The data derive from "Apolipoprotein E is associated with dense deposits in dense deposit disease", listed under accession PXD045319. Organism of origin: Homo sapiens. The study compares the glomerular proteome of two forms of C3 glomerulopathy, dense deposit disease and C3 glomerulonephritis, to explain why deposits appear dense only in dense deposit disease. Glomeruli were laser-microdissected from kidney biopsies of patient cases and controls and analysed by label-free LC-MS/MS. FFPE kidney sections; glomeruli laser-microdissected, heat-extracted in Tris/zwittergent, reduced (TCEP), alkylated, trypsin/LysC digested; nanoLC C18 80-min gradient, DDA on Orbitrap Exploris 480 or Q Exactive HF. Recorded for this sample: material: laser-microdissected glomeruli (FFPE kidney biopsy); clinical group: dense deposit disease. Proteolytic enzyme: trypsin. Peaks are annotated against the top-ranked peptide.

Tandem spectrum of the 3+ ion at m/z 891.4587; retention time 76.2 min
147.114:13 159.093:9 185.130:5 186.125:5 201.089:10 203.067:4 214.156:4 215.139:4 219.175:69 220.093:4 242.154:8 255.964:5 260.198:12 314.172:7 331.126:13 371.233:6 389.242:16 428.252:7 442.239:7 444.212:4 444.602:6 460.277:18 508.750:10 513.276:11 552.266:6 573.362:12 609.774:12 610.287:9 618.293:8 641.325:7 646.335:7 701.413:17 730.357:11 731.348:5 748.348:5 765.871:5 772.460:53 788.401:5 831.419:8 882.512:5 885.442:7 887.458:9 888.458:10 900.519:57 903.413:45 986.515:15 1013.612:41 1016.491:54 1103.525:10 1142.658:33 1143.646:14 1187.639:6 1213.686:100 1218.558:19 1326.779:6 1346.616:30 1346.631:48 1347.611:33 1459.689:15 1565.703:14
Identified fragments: y1+ +K at 147.114, y2+ +L at 260.198, y3+ +E at 389.242, y4+ +A at 460.277, y5+ +I at 573.362, y6+ +Q at 701.413, y7+ +A at 772.460, y8+ +Q at 900.519, y9+ +L at 1013.612, y10+ +E at 1142.658, y11+ +A at 1213.686, y12+ +I at 1326.779, b1+ +(+57.02)-K at 186.125, b3+ +LE at 428.252, b8+ at 903.413, b9+ +L at 1016.491, b9++ at 508.750, b10+ +S at 1103.525, b10++ at 552.266, b11+ +D at 1218.558, b11++ at 609.774, b12+ +Q at 1346.616, b13+ +I at 1459.689, b13++ at 730.357, b14++ +A at 765.871, y3-H2O+ at 371.233, y8-H2O+ at 882.512, int. IA at 185.130, int. AE at 201.089, int. DS at 203.067, int. IAE at 314.172, int. SDQ at 331.126, int. LSDQ at 444.212, b12+ M+1 at 1347.611
Leading candidate: (+57.02)-KLEGDSTDLSDQIAELQAQIAELK (prob. 55%); K(+57.02)LEGDSTDLSDQIAELQAQIAELK (prob. 35%)
Taxon: Homo sapiens
Observed mass: 2671.354 Da